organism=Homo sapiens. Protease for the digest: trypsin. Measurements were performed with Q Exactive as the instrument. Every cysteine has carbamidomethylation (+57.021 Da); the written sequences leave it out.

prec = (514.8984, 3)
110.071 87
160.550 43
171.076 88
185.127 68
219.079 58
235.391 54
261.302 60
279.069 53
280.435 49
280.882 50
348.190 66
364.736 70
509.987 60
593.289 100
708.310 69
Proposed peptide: IGHHSTSDDSSAYR[Label:13C(6)15N(4)] (prob. 85%)
Modified residues: a heavy SILAC label on R14 | Share of listed intensity explained: 40% | Bonds covered: 4 of 13 | Observed mass: 1541.673 Da
Assigned peaks: 185.127 (y1+), 348.190 (y2+), 593.289 (y5+), 708.310 (y6+), 110.071 (immonium H)